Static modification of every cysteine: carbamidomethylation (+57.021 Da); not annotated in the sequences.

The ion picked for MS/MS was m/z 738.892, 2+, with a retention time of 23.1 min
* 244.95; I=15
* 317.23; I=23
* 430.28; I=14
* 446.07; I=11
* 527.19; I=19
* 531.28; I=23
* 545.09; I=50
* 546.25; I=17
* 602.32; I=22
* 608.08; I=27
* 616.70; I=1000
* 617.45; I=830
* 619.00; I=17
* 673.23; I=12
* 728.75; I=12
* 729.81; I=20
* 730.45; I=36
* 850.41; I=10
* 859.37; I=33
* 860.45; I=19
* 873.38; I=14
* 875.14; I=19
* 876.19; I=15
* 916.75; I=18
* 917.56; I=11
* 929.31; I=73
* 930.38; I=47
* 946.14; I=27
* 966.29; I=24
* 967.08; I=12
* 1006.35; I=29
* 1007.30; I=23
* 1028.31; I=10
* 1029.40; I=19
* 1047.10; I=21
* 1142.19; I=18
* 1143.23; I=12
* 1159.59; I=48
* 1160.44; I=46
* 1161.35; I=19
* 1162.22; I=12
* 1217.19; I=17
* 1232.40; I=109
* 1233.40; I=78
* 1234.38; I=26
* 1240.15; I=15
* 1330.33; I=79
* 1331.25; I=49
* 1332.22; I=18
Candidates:
1) MLPEFEQATLGLK (near certain, 99%)
Modified residues: none
Theoretical neutral mass: 1475.7694 Da
Matched intensity: 53%
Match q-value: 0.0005
From protein: Trigger factor (tig, A0A7X2HME6)
Neutral mass: 1475.769 Da
Stretches of unproven order: M1-L2, P3-E4, E6-Q7, T9-L10, G11-L12
Fragment ions:
* 244.95; I=15 ?
* 317.23; I=23 y3
* 430.28; I=14 ?
* 446.07; I=11 ?
* 527.19; I=19 ?
* 531.28; I=23 y5
* 545.09; I=50 ?
* 546.25; I=17 ?
* 602.32; I=22 y6
* 608.08; I=27 ?
* 616.70; I=1000 y11++
* 617.45; I=830 ?
* 619.00; I=17 ?
* 673.23; I=12 ?
* 728.75; I=12 ?
* 729.81; I=20 p-H2O++
* 730.45; I=36 ?
* 850.41; I=10 ?
* 859.37; I=33 y8
* 860.45; I=19 y8 isotope
* 873.38; I=14 ?
* 875.14; I=19 ?
* 876.19; I=15 ?
* 916.75; I=18 ?
* 917.56; I=11 ?
* 929.31; I=73 b8-NH3
* 930.38; I=47 b8-NH3 isotope
* 946.14; I=27 b8
* 966.29; I=24 ?
* 967.08; I=12 ?
* 1006.35; I=29 y9
* 1007.30; I=23 y9 isotope
* 1028.31; I=10 ?
* 1029.40; I=19 ?
* 1047.10; I=21 ?
* 1142.19; I=18 ?
* 1143.23; I=12 ?
* 1159.59; I=48 ?
* 1160.44; I=46 ?
* 1161.35; I=19 ?
* 1162.22; I=12 ?
* 1217.19; I=17 ?
* 1232.40; I=109 y11
* 1233.40; I=78 y11 isotope
* 1234.38; I=26 ?
* 1240.15; I=15 ?
* 1330.33; I=79 b12
* 1331.25; I=49 b12 isotope
* 1332.22; I=18 ?

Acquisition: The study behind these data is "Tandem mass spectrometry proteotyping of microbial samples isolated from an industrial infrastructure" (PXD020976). Enzyme used for proteolysis: trypsin. Instrument = LTQ Orbitrap. Fragment m/z values are accurate only to about 0.5.